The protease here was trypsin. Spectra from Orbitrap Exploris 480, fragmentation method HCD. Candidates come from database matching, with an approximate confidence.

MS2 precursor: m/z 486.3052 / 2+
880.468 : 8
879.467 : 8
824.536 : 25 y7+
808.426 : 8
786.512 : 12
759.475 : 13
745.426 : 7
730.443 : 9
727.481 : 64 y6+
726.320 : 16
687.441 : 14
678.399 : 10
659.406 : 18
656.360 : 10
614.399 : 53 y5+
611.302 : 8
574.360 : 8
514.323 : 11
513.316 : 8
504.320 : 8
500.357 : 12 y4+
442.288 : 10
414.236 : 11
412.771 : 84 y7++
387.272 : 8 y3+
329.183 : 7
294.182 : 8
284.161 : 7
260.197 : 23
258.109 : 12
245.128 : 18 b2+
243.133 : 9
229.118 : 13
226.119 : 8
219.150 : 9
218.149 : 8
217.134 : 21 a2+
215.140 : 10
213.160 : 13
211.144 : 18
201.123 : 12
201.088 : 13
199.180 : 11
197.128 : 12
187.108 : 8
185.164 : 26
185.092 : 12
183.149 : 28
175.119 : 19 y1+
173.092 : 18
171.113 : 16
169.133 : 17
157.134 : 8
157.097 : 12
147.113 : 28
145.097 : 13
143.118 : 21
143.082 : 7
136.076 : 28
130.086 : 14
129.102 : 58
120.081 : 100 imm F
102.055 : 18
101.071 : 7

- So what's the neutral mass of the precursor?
  Evaluating 2 × (m/z − 1.00728) gives 970.596 Da.

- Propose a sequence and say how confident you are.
  FPLNLLVR
Conf.: 99%
Another precursor seems to contribute: TAVAAIEAAGGSVVKL (3+, m/z 486.28): 173.09 is b2+, 260.20 is y2+, 414.24 is b5+, 656.36 is b7+, 659.41 is y7+, 730.44 is y8+